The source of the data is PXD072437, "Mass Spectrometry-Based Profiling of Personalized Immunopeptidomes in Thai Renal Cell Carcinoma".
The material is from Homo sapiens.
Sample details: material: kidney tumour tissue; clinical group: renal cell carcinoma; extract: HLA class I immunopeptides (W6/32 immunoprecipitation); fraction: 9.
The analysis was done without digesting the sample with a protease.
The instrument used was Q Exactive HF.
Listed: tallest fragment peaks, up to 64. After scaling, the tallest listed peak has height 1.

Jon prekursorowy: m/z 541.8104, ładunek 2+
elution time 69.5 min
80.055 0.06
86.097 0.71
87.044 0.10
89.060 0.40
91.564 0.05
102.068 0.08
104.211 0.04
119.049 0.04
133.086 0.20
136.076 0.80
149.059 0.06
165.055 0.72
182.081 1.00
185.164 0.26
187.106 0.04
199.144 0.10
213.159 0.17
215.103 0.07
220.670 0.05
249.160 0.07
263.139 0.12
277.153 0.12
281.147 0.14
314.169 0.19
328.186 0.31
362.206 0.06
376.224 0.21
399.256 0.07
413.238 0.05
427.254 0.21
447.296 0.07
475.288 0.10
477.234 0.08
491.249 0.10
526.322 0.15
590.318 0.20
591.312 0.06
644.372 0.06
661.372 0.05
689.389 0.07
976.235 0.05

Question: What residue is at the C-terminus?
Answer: Tyrosine, written Y.

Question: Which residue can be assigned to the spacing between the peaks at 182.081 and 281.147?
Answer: gap=99.066; residue=valine (V); residue mass=99.068

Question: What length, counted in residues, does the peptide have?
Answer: Residues: 9.

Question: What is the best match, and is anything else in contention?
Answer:
1. VLDVVYLVY	confident, 99%

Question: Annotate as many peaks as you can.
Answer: 182.081 y1; 281.147 y2; 213.159 b2; 328.186 b3; 427.254 b4; 526.322 b5; 689.389 b6; 263.139 y2-H2O; 376.224 y3-H2O; 185.164 a2; 399.256 a4; 187.106 internal DV-CO; 199.144 internal VV; 215.103 internal DV; 249.160 internal YL-CO; 277.153 internal YL; 314.169 internal DVV; 362.206 internal VVY; 475.288 internal VVYL; 477.234 internal DVVY; 86.097 imm(L/I); 136.076 imm(Y)